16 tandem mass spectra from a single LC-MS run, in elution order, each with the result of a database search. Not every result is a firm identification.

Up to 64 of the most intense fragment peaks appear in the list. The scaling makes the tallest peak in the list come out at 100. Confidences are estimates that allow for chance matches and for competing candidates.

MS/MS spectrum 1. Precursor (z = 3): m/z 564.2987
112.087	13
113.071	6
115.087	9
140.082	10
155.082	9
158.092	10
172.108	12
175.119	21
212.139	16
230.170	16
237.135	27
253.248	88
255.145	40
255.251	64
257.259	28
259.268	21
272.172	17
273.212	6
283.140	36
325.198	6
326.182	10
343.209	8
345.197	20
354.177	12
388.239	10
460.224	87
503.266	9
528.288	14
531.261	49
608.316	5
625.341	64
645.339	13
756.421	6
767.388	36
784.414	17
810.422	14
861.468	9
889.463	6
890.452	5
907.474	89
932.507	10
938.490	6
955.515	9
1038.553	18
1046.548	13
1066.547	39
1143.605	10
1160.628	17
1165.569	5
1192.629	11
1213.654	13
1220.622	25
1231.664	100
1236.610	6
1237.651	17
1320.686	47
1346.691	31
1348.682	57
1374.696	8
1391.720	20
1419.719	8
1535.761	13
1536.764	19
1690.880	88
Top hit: [TMT6plex]-DDAPRPGQPGQAPR
Estimated confidence: 99%
Calculated mass: 1689.8750 Da; Precursor error: -0.4 ppm; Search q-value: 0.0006
Peak labels: 175.119 y1+, 272.172 y2+, 343.209 y3+, 172.108 y3++, 528.288 y5+, 625.341 y6+, 810.422 y8+, 907.474 y9+, 1160.628 y11+, 1231.664 y12+, 1346.691 y13+, 345.197 b1+, 460.224 b2+, 531.261 b3+, 784.414 b5+, 938.490 b7+, 1066.547 b8+, 1220.622 b10+, 1348.682 b11+, 1419.719 b12+, 158.092 y1-NH3+, 255.145 y2-NH3+, 325.198 y3-H2O+, 326.182 y3-NH3+, 608.316 y6-NH3+, 890.452 y9-NH3+, 1046.548 y10-NH3+, 1143.605 y11-NH3+, 767.388 b5-NH3+, 503.266 a3+, 756.421 a5+, 1038.553 a8+, 1192.629 a10+, 1320.686 a11+, 1391.720 a12+, 1690.880 precursor+, 155.082 internal-PG, 283.140 internal-PGQ, 354.177 internal-PGQA, 112.087 immonium R-NH3, 230.170 intact tag

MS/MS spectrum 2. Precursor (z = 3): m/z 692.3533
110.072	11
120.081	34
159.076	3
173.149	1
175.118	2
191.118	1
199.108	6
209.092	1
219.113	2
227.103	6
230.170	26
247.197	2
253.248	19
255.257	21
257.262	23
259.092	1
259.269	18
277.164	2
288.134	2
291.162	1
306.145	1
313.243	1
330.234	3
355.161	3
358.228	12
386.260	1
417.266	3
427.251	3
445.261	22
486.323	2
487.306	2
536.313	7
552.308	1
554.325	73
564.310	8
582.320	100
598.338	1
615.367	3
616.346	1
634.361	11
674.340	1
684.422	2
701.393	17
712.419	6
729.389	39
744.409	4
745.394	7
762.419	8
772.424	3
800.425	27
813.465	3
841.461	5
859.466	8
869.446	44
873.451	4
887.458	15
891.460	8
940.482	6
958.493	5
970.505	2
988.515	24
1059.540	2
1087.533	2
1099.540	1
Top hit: [TMT6plex]-QSHFASAEPEQK[TMT6plex]EE
Estimated confidence: 99%
Calculated mass: 2074.0373 Da; Precursor error: +0.4 ppm; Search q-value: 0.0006; Specificity: one end was not made by the enzyme
Peak labels: 634.361 y3+, 762.419 y4+, 891.460 y5+, 988.515 y6+, 358.228 b1+, 445.261 b2+, 582.320 b3+, 729.389 b4+, 800.425 b5+, 887.458 b6+, 958.493 b7+, 1087.533 b8+, 259.092 y2-H2O+, 616.346 y3-H2O+, 744.409 y4-H2O+, 745.394 y4-NH3+, 873.451 y5-H2O+, 970.505 y6-H2O+, 1099.540 y7-H2O+, 427.251 b2-H2O+, 564.310 b3-H2O+, 869.446 b6-H2O+, 940.482 b7-H2O+, 330.234 a1+, 417.266 a2+, 554.325 a3+, 701.393 a4+, 859.466 a6+, 1059.540 a8+, 159.076 internal-AS, 191.118 internal-FA-CO, 199.108 internal-EP-CO, 209.092 internal-EP-H2O, 219.113 internal-FA, 227.103 internal-EP, 288.134 internal-FAS-H2O, 306.145 internal-FAS, 355.161 internal-PEQ, 486.323 internal-QK[TMT6plex], 487.306 internal-K[TMT6plex]E, 615.367 internal-EQK[TMT6plex], 712.419 internal-PEQK[TMT6plex], 841.461 internal-PEQK[TMT6plex]E, 110.072 immonium H, 120.081 immonium F, 230.170 intact tag

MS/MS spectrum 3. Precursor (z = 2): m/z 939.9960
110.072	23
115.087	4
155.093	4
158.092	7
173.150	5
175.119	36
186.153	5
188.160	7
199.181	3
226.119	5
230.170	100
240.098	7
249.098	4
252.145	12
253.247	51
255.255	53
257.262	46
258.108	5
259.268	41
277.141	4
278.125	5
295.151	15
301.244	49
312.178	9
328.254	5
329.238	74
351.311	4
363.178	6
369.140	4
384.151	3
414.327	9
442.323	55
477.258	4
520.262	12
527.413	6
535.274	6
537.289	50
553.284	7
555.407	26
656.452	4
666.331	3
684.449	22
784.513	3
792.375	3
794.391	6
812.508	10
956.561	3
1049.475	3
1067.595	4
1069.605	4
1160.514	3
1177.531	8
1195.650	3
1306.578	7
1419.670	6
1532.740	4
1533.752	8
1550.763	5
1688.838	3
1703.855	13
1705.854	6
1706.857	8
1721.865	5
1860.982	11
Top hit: unassigned

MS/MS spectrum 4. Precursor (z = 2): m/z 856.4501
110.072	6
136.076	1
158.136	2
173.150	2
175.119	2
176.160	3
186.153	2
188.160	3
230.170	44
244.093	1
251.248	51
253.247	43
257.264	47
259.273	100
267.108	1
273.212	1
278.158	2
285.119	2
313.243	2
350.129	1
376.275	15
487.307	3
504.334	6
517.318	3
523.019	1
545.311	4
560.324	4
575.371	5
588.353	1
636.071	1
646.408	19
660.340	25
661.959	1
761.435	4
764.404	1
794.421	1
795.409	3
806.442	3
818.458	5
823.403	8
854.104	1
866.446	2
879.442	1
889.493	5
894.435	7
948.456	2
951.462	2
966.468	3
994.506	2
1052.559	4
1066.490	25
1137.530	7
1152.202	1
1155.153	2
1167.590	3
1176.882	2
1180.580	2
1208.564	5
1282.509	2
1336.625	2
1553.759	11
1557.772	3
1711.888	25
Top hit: [TMT6plex]-SK[Succinyl]DYAGDAAQK[TMT6plex]
Estimated confidence: 90%
Calculated mass: 1710.8830 Da; Precursor error: +1.5 ppm; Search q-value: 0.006; Protein: Uncharacterized protein (KIW84_040763, A0A9D5AKI1); Protein positions: 359-369
Peak labels: 376.275 y1+, 504.334 y2+, 575.371 y3+, 646.408 y4+, 761.435 y5+, 818.458 y6+, 889.493 y7+, 1052.559 y8+, 1167.590 y9+, 545.311 b2+, 660.340 b3+, 823.403 b4+, 894.435 b5+, 951.462 b6+, 1066.490 b7+, 1137.530 b8+, 1208.564 b9+, 1336.625 b10+, 487.307 y2-NH3+, 517.318 a2+, 795.409 a4+, 866.446 a5+, 1711.888 precursor+, 244.093 internal-AGD, 136.076 immonium Y, 230.170 intact tag

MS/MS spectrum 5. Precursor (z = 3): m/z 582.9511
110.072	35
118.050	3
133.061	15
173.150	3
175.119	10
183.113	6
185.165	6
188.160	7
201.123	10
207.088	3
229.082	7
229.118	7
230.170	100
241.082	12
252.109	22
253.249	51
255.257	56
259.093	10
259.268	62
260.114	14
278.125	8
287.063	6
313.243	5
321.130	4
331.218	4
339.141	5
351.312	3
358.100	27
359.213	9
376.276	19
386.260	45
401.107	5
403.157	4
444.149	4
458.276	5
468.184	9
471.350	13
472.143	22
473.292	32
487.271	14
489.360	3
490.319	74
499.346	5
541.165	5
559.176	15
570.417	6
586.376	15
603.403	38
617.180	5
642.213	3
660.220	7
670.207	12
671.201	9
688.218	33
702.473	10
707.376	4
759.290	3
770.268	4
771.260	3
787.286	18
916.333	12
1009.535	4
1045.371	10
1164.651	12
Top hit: AC[+45.9877]HNSEVEEVIK[+229.1629]N
Estimated confidence: 90%
Peak labels: 133.061 y1+, 490.319 y2+, 603.403 y3+, 702.473 y4+, 358.100 b3+, 472.143 b4+, 559.176 b5+, 688.218 b6+, 787.286 b7+, 916.333 b8+, 1045.371 b9+, 473.292 y2-NH3+, 586.376 y3-NH3+, 541.165 b5-H2O+, 670.207 b6-H2O+, 444.149 a4+, 660.220 a6+, 759.290 a7+, 321.130 internal-HNS-H2O, 339.141 internal-HNS, 401.107 internal-C[+45.9877]HN, 468.184 internal-HNSE, 570.417 internal-VIK[+229.1629], 110.072 immonium H, 230.170 intact tag

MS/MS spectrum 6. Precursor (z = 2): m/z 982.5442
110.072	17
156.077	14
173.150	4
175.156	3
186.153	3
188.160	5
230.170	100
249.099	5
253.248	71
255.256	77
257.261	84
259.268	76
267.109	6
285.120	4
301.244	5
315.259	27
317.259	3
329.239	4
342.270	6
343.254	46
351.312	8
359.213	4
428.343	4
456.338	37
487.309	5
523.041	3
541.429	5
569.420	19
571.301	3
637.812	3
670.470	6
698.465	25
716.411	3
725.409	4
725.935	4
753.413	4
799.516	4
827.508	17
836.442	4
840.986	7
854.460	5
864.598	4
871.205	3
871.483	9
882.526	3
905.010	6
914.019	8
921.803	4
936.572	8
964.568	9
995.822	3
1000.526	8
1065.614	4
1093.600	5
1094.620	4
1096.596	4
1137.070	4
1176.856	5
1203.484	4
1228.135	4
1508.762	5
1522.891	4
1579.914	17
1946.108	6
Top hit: [TMT6plex]-ILLEEHEK[TMT6plex]ETQH
Estimated confidence: 99%
Calculated mass: 1963.0780 Da; Precursor error: -2.1 ppm; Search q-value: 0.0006; Protein: Cupin type-1 domain-containing protein (KIW84_056028, A0A9D4X1R0); Protein positions: 196-207; Specificity: one end was not made by the enzyme
Peak labels: 156.077 y1+, 871.483 y5+, 1000.526 y6+, 1508.762 y10+, 343.254 b1+, 456.338 b2+, 569.420 b3+, 698.465 b4+, 827.508 b5+, 964.568 b6+, 1093.600 b7+, 725.935 b8++, 1579.914 b9+, 840.986 b10++, 905.010 b11++, 267.109 y2-NH3+, 854.460 y5-NH3+, 315.259 a1+, 428.343 a2+, 541.429 a3+, 670.470 a4+, 799.516 a5+, 936.572 a6+, 1065.614 a7+, 716.411 internal-K[TMT6plex]ETQ, 753.413 internal-EHEK[TMT6plex], 110.072 immonium H, 230.170 intact tag

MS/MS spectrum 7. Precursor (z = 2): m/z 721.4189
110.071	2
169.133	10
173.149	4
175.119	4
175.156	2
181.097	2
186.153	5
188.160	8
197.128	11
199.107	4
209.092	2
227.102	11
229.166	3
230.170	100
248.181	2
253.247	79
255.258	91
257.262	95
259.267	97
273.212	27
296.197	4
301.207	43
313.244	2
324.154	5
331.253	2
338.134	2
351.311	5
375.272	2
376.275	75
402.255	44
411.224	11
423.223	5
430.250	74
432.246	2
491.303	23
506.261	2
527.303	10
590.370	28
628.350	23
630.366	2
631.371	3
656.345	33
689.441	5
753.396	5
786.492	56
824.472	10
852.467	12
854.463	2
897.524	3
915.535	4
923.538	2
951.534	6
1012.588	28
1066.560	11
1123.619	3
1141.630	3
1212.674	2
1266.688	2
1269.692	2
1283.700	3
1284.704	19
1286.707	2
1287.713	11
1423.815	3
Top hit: [TMT6plex]-AEPEPVVDK[TMT6plex]
Estimated confidence: 99%
Calculated mass: 1440.8230 Da; Precursor error: +0.2 ppm; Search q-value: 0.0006; Protein: Uncharacterized protein (KIW84_051073, A0A9D5ADD6); Protein positions: 25-33; Specificity: one end was not made by the enzyme
Peak labels: 376.275 y1+, 491.303 y2+, 590.370 y3+, 689.441 y4+, 786.492 y5+, 915.535 y6+, 1012.588 y7+, 1141.630 y8+, 301.207 b1+, 430.250 b2+, 527.303 b3+, 656.345 b4+, 753.396 b5+, 852.467 b6+, 951.534 b7+, 1066.560 b8+, 897.524 y6-H2O+, 1123.619 y8-H2O+, 273.212 a1+, 402.255 a2+, 628.350 a4+, 824.472 a6+, 923.538 a7+, 169.133 internal-PV-CO, 197.128 internal-PV, 199.107 internal-EP-CO, 209.092 internal-EP-H2O, 227.102 internal-EP, 296.197 internal-PVV, 324.154 internal-PEP, 411.224 internal-PVVD, 423.223 internal-PEPV, 230.170 intact tag

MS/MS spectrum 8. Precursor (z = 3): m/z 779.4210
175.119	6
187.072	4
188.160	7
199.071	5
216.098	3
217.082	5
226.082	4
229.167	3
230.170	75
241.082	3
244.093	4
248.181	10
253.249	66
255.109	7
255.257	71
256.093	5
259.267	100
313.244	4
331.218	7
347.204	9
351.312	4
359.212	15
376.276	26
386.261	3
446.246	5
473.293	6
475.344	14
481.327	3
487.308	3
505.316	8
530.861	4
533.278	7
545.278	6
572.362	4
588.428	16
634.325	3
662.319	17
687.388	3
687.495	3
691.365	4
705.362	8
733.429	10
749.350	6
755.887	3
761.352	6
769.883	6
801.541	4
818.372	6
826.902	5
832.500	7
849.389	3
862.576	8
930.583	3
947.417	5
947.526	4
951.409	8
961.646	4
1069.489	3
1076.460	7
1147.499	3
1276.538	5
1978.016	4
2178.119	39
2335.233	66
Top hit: [TMT6plex]-ESEGEGEEAEVVK[TMT6plex]EK[TMT6plex]
Estimated confidence: 99%
Calculated mass: 2335.2363 Da; Precursor error: +2.1 ppm; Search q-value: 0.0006; Protein: Cupin type-1 domain-containing protein (KIW84_032049, A0A9D4XTC5); Protein positions: 314-328; Specificity: one end was not made by the enzyme
Peak labels: 376.276 y1+, 505.316 y2+, 862.576 y3+, 961.646 y4+, 481.327 y4++, 530.861 y5++, 359.212 b1+, 446.246 b2+, 761.352 b5+, 818.372 b6+, 947.417 b7+, 1076.460 b8+, 1147.499 b9+, 1276.538 b10+, 487.308 y2-H2O+, 331.218 a1+, 230.170 intact tag

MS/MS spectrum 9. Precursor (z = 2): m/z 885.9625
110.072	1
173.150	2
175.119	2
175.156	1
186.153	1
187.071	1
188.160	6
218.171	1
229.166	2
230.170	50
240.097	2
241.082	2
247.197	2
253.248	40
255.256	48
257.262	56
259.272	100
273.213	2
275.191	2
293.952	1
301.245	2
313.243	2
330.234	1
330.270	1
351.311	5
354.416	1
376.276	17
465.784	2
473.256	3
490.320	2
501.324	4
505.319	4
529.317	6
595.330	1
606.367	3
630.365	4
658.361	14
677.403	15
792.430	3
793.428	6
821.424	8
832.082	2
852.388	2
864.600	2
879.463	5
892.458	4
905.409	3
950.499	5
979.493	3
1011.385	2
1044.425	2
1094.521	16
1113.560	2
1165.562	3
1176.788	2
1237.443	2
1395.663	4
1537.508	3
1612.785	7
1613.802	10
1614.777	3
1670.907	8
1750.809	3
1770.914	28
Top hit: [TMT6plex]-AK[Succinyl]EYASDATEK[TMT6plex]
Estimated confidence: 85%
Calculated mass: 1769.9089 Da; Precursor error: +0.9 ppm; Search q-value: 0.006; Protein: Uncharacterized protein (KIW84_040763, A0A9D5AKI1); Protein positions: 242-252
Peak labels: 376.276 y1+, 505.319 y2+, 606.367 y3+, 677.403 y4+, 792.430 y5+, 879.463 y6+, 950.499 y7+, 1113.560 y8+, 529.317 b2+, 658.361 b3+, 821.424 b4+, 892.458 b5+, 979.493 b6+, 1094.521 b7+, 1165.562 b8+, 273.213 a1+, 501.324 a2+, 630.365 a3+, 793.428 a4+, 1770.914 precursor+, 230.170 intact tag

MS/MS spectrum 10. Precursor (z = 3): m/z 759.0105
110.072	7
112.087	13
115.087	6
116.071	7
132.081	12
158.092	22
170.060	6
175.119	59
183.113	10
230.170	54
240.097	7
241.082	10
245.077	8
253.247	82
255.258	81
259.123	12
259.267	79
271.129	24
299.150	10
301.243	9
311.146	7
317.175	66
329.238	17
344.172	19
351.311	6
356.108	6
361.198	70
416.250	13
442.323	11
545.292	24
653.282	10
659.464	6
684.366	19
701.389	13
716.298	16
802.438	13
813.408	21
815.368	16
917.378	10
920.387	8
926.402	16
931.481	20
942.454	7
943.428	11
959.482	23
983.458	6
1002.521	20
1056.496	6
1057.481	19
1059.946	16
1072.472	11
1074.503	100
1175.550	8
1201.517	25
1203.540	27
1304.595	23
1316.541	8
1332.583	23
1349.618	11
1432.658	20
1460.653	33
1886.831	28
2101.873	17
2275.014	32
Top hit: [TMT6plex]-WEREEDEEQVD[Dehydrated]EEWR
Estimated confidence: 50%
Next best: [TMT6plex]-WEREEDEEQVDEE[Dehydrated]WR - 20%; [TMT6plex]-WEREEDEEQVDE[Dehydrated]EWR - 20%
Positional isomers that this scan does not fully resolve.
Peak labels, assuming the first: 175.119 y1+, 361.198 y2+, 716.298 y5+, 815.368 y6+, 943.428 y7+, 1072.472 y8+, 1201.517 y9+, 1316.541 y10+, 416.250 b1+, 545.292 b2+, 701.389 b3+, 959.482 b5+, 1074.503 b6+, 1203.540 b7+, 1332.583 b8+, 1460.653 b9+, 158.092 y1-NH3+, 344.172 y2-NH3+, 926.402 y7-NH3+, 684.366 b3-NH3+, 813.408 b4-NH3+, 942.454 b5-NH3+, 1056.496 b6-H2O+, 1057.481 b6-NH3+, 931.481 a5+, 1175.550 a7+, 1304.595 a8+, 1432.658 a9+, 2275.014 precursor+, 245.077 internal-ED, 356.108 internal-D[Dehydrated]EE, 112.087 immonium R-NH3, 230.170 intact tag

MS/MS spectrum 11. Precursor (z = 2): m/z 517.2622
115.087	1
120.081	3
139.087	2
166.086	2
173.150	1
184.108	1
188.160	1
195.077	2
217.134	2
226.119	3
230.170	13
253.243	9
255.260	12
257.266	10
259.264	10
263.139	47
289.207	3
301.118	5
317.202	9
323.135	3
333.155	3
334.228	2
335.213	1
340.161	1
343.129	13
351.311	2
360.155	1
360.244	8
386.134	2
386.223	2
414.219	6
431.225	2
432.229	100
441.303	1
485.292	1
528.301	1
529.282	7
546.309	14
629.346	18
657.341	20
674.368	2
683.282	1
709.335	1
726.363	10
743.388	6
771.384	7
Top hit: [TMT6plex]-SDPQNPF
Estimated confidence: 98%
Calculated mass: 1032.5079 Da; Precursor error: +1.9 ppm; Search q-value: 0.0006; Specificity: one end was not made by the enzyme
Peak labels: 166.086 y1+, 263.139 y2+, 317.202 b1+, 432.229 b2+, 529.282 b3+, 657.341 b4+, 771.384 b5+, 360.155 y3-NH3+, 414.219 b2-H2O+, 289.207 a1+, 629.346 a4+, 743.388 a5+, 226.119 internal-PQ, 340.161 internal-PQN, 120.081 immonium F, 230.170 intact tag

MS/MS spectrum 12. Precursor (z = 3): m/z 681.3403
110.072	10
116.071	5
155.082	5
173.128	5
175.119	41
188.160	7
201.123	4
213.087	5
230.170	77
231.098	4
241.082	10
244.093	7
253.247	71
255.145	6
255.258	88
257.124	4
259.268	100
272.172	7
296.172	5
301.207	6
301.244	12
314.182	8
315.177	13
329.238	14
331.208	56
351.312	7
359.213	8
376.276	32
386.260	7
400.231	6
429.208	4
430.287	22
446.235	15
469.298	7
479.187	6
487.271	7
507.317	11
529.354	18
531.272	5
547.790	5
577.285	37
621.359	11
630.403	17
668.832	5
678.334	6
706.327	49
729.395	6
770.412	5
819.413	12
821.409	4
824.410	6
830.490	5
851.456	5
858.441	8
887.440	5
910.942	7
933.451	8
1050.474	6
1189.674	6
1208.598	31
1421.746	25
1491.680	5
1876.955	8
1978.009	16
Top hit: [TMT6plex]-TMDEINEQTENMK[TMT6plex] isolated at M+1
Estimated confidence: 99%
Calculated mass: 2039.9909 Da; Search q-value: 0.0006
Peak labels: 376.276 y1+, 507.317 y2+, 621.359 y3+, 851.456 y5+, 577.285 b3+, 706.327 b4+, 819.413 b5+, 933.451 b6+, 678.334 a4+, 230.170 intact tag

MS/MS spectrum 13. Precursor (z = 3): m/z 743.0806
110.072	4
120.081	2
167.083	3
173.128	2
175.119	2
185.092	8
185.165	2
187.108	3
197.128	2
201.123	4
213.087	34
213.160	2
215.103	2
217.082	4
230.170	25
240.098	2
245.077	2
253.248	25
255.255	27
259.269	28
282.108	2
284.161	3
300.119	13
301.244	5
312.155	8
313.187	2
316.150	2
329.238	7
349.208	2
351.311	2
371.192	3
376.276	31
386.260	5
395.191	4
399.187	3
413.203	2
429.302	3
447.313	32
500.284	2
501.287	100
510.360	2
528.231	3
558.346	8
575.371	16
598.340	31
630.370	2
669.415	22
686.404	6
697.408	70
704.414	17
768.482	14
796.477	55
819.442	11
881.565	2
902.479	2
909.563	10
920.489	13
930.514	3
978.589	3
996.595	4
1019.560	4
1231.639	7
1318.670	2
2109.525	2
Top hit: [TMT6plex]-VGDPVVISPDVTN[Deamidated]EQAK[TMT6plex]
Estimated confidence: 99%
Calculated mass: 2226.2149 Da; Precursor error: +2.3 ppm; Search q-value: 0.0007; Protein: thioredoxin-dependent peroxiredoxin (KIW84_072235, A0A9D4ZWX1); Protein positions: 188-204
Peak labels: 376.276 y1+, 447.313 y2+, 575.371 y3+, 704.414 y4+, 819.442 y5+, 920.489 y6+, 1019.560 y7+, 1231.639 y9+, 1318.670 y10+, 329.238 b1+, 386.260 b2+, 501.287 b3+, 598.340 b4+, 697.408 b5+, 796.477 b6+, 909.563 b7+, 996.595 b8+, 429.302 y2-H2O+, 558.346 y3-NH3+, 686.404 y4-H2O+, 902.479 y6-H2O+, 978.589 b8-H2O+, 301.244 a1+, 669.415 a5+, 768.482 a6+, 881.565 a7+, 167.083 internal-SP-H2O, 173.128 internal-IS-CO, 185.092 internal-SP, 185.165 internal-VI-CO, 187.108 internal-DV-CO, 197.128 internal-PV, 201.123 internal-IS, 213.087 internal-DP, 213.160 internal-VI, 215.103 internal-DV, 217.082 internal-TN[Deamidated], 245.077 internal-N[Deamidated]E, 282.108 internal-SPD-H2O, 300.119 internal-SPD, 312.155 internal-DPV, 316.150 internal-DVT, 399.187 internal-SPDV, 413.203 internal-ISPD, 528.231 internal-PDVTN[Deamidated], 230.170 intact tag

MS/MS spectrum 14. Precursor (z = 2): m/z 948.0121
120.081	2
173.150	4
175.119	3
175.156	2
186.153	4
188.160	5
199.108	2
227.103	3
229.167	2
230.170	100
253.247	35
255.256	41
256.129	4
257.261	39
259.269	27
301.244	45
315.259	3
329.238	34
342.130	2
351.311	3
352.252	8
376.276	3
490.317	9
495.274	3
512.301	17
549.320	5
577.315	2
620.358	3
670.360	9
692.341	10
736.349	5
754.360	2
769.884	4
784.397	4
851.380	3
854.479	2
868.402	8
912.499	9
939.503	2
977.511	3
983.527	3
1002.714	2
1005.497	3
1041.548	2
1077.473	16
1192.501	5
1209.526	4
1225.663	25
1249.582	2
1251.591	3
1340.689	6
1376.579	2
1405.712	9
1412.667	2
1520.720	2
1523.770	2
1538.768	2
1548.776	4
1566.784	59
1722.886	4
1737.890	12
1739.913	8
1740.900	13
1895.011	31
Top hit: [TMT6plex]-VPEDLAEAITDNK[TMT6plex] with a sodium ion in place of a proton (+21.982 Da); the site is not settled
Estimated confidence: 90%
Protein: Cupin type-1 domain-containing protein (KIW84_024656, A0A9D5BCZ9); Protein positions: 192-204
Peak labels: 376.276 y1+, 490.317 y2+, 912.499 y6+, 1041.548 y7+, 1225.663 y9+, 1340.689 y10+, 1566.784 y12+, 329.238 b1+, 670.360 b4+, 854.479 b6+, 983.527 b7+, 1405.712 b11+, 1548.776 y12-H2O+, 301.244 a1+, 939.503 precursor-NH3++, 1895.011 precursor+, 342.130 internal-PED, 230.170 intact tag

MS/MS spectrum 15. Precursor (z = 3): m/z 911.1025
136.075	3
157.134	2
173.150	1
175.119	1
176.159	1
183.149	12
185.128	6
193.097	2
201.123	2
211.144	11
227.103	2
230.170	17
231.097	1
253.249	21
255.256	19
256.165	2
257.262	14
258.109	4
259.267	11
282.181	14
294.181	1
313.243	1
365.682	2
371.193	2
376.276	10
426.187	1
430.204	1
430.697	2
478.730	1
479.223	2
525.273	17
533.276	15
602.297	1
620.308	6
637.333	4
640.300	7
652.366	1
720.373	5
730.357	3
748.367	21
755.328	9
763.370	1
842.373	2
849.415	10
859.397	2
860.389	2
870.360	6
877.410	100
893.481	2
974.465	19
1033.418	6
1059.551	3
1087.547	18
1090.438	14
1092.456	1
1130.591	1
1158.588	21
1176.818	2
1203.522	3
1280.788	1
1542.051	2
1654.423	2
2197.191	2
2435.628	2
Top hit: [+229.1629]-TSDSQEPLAIAADIGYDDN[+0.9840]C[+45.9877]K[+229.1629]
Estimated confidence: 90%
Protein: NADPH-dependent aldehyde reductase 1 (KIW84_040221, A0A9D4X4R2); Protein positions: 94-114
Peak labels: 376.276 y1+, 525.273 y2+, 640.300 y3+, 755.328 y4+, 870.360 y5+, 1033.418 y6+, 1090.438 y7+, 1203.522 y8+, 533.276 b3+, 620.308 b4+, 748.367 b5+, 877.410 b6+, 974.465 b7+, 1087.547 b8+, 1158.588 b9+, 602.297 b4-H2O+, 730.357 b5-H2O+, 859.397 b6-H2O+, 860.389 b6-NH3+, 720.373 a5+, 849.415 a6+, 1059.551 a8+, 1130.591 a9+, 157.134 internal-LA-CO, 183.149 internal-PL-CO, 185.128 internal-LA, 211.144 internal-PL, 227.103 internal-EP, 256.165 internal-AIA, 258.109 internal-QE, 282.181 internal-PLA, 371.193 internal-IAAD, 136.075 immonium Y, 230.170 intact tag

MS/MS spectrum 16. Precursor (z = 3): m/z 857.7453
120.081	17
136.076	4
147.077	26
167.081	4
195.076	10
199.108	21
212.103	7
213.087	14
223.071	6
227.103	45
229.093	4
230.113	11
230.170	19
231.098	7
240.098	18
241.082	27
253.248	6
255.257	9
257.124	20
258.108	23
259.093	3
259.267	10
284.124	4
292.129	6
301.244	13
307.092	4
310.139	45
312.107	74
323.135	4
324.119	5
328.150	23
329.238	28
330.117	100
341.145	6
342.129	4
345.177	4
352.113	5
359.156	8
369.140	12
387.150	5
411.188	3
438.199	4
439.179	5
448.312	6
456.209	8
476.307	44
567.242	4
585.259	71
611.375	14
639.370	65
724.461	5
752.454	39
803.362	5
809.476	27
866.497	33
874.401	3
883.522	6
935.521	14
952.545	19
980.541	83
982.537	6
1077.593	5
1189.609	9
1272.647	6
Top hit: [TMT6plex]-VFYLGGNPETEFPETQEEQQ
Estimated confidence: 90%
Calculated mass: 2570.2016 Da; Precursor error: +4.9 ppm; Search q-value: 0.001; Specificity: one end was not made by the enzyme
Peak labels: 147.077 y1+, 329.238 b1+, 476.307 b2+, 639.370 b3+, 752.454 b4+, 809.476 b5+, 866.497 b6+, 980.541 b7+, 1077.593 b8+, 257.124 y2-H2O+, 258.108 y2-NH3+, 387.150 y3-NH3+, 1189.609 b9-NH3+, 301.244 a1+, 448.312 a2+, 611.375 a3+, 724.461 a4+, 952.545 a7+, 229.093 internal-GGN, 310.139 internal-PET-H2O, 323.135 internal-NPE-H2O, 328.150 internal-PET, 341.145 internal-NPE, 359.156 internal-ETQ, 456.209 internal-PETQ, 120.081 immonium F, 136.076 immonium Y, 230.170 intact tag

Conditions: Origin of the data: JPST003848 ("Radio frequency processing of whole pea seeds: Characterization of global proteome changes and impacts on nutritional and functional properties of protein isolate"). Origin (species): Lathyrus oleraceus subsp. oleraceus. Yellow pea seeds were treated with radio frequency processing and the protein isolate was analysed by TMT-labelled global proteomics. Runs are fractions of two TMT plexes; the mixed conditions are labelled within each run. Conditions of this sample: material: seed protein isolate. Peptides were produced with trypsin as the protease. Data acquired on Q Exactive.